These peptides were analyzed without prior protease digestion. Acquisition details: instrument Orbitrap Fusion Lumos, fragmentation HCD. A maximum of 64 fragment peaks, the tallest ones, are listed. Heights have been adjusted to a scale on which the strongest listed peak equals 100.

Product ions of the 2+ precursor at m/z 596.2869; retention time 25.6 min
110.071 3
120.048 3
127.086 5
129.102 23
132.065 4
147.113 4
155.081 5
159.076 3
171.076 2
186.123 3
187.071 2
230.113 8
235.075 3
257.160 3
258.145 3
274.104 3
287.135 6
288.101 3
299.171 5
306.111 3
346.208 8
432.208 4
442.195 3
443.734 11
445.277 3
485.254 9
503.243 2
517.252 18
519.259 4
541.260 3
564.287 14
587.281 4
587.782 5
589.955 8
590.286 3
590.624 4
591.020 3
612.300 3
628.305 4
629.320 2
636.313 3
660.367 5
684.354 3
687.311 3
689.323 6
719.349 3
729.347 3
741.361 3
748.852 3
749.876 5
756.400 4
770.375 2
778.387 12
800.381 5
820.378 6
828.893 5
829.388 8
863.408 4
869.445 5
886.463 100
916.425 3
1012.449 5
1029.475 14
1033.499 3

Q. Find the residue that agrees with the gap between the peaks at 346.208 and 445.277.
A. Delta = 99.069; match: valine (V) (residue mass 99.068).

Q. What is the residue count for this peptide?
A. Length: 11 residues.

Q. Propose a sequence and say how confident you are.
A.
1. ASM[Oxidation]PENTVAQK (secure)

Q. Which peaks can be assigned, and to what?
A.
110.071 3 n/a
120.048 3 n/a
127.086 5 n/a
129.102 23 y1-H2O
132.065 4 n/a
147.113 4 y1
155.081 5 n/a
159.076 3 b2
171.076 2 n/a
186.123 3 n/a
187.071 2 n/a
230.113 8 n/a
235.075 3 int. SM[Oxidation]
257.160 3 y2-H2O
258.145 3 y2-NH3
274.104 3 n/a
287.135 6 n/a
288.101 3 b3-H2O
299.171 5 int. VAQ
306.111 3 b3
346.208 8 y3
432.208 4 n/a
442.195 3 int. PENT
443.734 11 y8^2
445.277 3 y4
485.254 9 y9-CH4SO^2
503.243 2 n/a
517.252 18 y9^2
519.259 4 n/a
541.260 3 int. PENTV
564.287 14 prec-CH4SO^2
587.281 4 prec-H2O^2
587.782 5 prec-H2O^2+i
589.955 8 n/a
590.286 3 n/a
590.624 4 n/a
591.020 3 n/a
612.300 3 int. PENTVA
628.305 4 n/a
629.320 2 n/a
636.313 3 n/a
660.367 5 y6
684.354 3 n/a
687.311 3 n/a
689.323 6 n/a
719.349 3 n/a
729.347 3 n/a
741.361 3 n/a
748.852 3 n/a
749.876 5 n/a
756.400 4 n/a
770.375 2 n/a
778.387 12 n/a
800.381 5 n/a
820.378 6 n/a
828.893 5 n/a
829.388 8 n/a
863.408 4 n/a
869.445 5 n/a
886.463 100 y8
916.425 3 n/a
1012.449 5 n/a
1029.475 14 n/a
1033.499 3 y9

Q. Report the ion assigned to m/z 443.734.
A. Ion: y8^2. m/z: 443.734. Corresponds to the last 8 residues (PENTVAQK), charge 2+.

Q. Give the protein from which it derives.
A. Myosin-10 (MYH10, P35580), residues 370 to 380.